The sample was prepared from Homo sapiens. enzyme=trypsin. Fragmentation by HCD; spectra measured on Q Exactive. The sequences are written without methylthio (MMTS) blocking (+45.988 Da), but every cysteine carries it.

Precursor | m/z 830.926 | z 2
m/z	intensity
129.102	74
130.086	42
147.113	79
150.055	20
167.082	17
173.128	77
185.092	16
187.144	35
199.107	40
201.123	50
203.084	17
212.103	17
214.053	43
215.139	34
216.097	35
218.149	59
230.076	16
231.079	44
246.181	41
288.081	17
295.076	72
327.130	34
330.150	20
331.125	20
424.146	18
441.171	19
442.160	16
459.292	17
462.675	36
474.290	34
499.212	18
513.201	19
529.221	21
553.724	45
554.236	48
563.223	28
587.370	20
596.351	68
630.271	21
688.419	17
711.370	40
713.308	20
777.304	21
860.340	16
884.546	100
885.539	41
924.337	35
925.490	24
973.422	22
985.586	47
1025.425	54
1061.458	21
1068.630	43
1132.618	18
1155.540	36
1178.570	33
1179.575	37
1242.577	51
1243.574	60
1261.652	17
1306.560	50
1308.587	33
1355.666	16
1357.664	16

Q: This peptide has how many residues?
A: 15 residues.

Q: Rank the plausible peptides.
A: TPSNEM(+15.99)TPVTIDLVK (secure, 99%)

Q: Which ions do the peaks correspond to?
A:
y8 884.55
y1 147.11
y1-18 129.10
y9 985.59
y10-64 1068.63
y1-17 130.09
y2 246.18
b2 199.11
y4 474.29
b9 973.42
b7 777.30
b5 529.22
b7-64 713.31
y5 587.37
int(SNE) 331.13
y10 1132.62
y11 1261.65
y6 688.42

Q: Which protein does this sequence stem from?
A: PAX3- and PAX7-binding protein 1 (PAXBP1, Q9Y5B6), residues 378 to 392.